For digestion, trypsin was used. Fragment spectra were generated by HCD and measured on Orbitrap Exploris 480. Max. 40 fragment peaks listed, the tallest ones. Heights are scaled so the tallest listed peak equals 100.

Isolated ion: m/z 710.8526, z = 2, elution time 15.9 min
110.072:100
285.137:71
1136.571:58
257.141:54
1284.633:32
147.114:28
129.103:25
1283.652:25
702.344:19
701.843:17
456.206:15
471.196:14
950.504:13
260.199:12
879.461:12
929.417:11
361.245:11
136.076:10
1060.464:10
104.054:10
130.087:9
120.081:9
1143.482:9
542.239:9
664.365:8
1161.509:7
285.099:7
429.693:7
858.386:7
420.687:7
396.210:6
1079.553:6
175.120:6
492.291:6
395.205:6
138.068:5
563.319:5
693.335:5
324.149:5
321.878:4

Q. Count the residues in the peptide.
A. Residues: 13.

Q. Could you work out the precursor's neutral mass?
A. The value is 1419.691 Da, the product of (m/z − 1.00728) and 2.

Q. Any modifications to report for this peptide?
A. No reportable modification.

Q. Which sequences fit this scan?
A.
#1 HFGEASQTAMTLK (confidence 99%)

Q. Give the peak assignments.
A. 147.114 is y(1); 260.199 is y(2); 361.245 is y(3); 492.291 is y(4); 563.319 is y(5); 664.365 is y(6); 879.461 is y(8); 950.504 is y(9); 1079.553 is y(10); 1136.571 is y(11); 1283.652 is y(12); 285.137 is b(2); 471.196 is b(4); 542.239 is b(5); 858.386 is b(8); 429.693 is b(8)^2; 929.417 is b(9); 1060.464 is b(10); 1161.509 is b(11); 129.103 is y(1)-H2O; 130.087 is y(1)-NH3; 324.149 is b(3)-H2O; 420.687 is b(8)-H2O^2; 456.206 is b(9)-H2O^2; 1143.482 is b(11)-H2O; 257.141 is a(2); 701.843 is prec-H2O^2; 702.344 is prec-NH3^2; 104.054 is M immonium; 110.072 is H immonium; 120.081 is F immonium

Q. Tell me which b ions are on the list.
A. b2, b4, b5, b8, b9, b10 and b11.